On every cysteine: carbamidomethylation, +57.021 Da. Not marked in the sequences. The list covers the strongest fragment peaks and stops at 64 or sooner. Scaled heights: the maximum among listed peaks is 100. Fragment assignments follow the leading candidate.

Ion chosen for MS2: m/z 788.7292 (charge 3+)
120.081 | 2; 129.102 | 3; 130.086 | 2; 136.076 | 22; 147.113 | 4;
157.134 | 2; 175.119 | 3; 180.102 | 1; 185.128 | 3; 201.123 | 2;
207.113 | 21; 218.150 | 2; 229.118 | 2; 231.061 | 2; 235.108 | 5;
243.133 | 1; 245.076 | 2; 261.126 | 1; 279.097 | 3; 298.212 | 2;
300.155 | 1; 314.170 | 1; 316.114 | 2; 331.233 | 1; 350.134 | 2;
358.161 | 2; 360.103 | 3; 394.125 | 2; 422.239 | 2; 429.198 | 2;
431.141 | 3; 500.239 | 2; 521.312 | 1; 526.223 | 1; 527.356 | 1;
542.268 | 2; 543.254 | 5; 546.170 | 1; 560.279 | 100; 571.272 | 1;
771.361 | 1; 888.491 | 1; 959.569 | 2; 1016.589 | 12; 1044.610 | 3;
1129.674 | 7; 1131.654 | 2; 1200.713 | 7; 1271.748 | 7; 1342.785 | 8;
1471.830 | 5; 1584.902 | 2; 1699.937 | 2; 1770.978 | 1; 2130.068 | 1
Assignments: 147.11: y(1) +K, 218.15: y(2) +A, 331.23: y(3) +L, 527.36: y(5) +PV, 959.57: y(8) +FER, 1016.59: y(9) +G, 1129.67: y(10) +L, 1200.71: y(11) +A, 1271.75: y(12) +A, 1342.79: y(13) +A, 1471.83: y(14) +E, 1584.90: y(15) +L, 1699.94: y(16) +D, 1770.98: y(17) +A, 2130.07: y(20) +DDE, 235.11: b(2) +AY, 350.13: b(3) +D, 129.10: y(1)-H2O, 130.09: y(1)-NH3, 201.12: y(2)-NH3, 207.11: a(2), 157.13: internal AL-CO, 185.13: internal AL, 229.12: internal DL, 231.06: internal DD, 243.13: internal LE, 245.08: internal DE, 279.10: internal YD, 300.16: internal ADL, 314.17: internal LEA, 316.11: internal DEA, 358.16: internal DLE, 360.10: internal DDE, 394.13: internal YDD, 429.20: internal EADL, 431.14: internal DDEA, 120.08: imm(F), 136.08: imm(Y)
Putative peptide: AYDDEADLEAAALGFERPVLAK
Posterior probability: 99%
Competing matches: none in contention
Modified residues: none
Chemical formula: C105H162N26O36
Bond coverage: 16 of 21
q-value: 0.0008
Observed mass: 2363.166 Da
Order not fixed by the main ion series: A1-Y2, D4-E5, F15-R17, P18-V19

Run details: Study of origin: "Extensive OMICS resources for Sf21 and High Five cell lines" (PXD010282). Organisms in this study: Spodoptera frugiperda and Trichoplusia ni. Experimental condition: strain: Sf21; material: cells; extract: tryptic peptides, high pH reversed-phase prefractionated; method: MaxQuant Andromeda peak list, HCD FTMS. Proteolytic enzyme: trypsin. Processing: isotope clusters collapsed and converted to charge 1; other peaks left as measured.